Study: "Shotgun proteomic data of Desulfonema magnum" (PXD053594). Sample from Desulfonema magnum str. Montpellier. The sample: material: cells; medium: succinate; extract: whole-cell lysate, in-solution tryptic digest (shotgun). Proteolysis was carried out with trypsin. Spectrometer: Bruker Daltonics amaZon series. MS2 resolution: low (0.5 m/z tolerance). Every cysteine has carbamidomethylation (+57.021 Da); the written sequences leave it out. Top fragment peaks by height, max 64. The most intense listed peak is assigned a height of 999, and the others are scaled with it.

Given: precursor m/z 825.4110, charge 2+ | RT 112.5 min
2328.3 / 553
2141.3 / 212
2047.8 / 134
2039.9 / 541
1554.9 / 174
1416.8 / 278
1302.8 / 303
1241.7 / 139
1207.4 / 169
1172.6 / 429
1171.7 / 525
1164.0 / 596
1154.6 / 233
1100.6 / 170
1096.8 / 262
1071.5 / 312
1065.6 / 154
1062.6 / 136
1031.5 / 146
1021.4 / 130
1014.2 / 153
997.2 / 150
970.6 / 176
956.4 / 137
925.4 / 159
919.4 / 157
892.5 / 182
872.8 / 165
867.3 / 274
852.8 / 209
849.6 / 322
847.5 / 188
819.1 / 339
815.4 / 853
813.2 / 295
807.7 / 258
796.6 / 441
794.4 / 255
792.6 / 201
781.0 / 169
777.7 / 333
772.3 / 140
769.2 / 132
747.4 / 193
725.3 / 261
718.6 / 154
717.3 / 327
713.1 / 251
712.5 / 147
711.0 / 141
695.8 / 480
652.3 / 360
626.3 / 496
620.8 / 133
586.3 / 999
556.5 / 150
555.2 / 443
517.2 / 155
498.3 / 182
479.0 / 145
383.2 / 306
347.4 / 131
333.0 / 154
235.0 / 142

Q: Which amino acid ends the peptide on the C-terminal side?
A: R, arginine.

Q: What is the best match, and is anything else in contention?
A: AYLMPFMAVAGDHAR
Conf.: 0.99

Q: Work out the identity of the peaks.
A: 235.0 (b2), 383.2 (y3), 498.3 (y4), 555.2 (y5), 586.3 (y11(2+)), 626.3 (y6), 725.3 (y7), 781.0 (y14-H2O(2+)), 796.6 (y8), 925.4 (b8), 1154.6 (y11-NH3), 1171.7 (y11), 1172.6 (y11 isotope), 1302.8 (y12)

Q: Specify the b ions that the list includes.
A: b2 and b8.

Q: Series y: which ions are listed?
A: y3, y4, y5, y6, y7, y8, y11 and y12.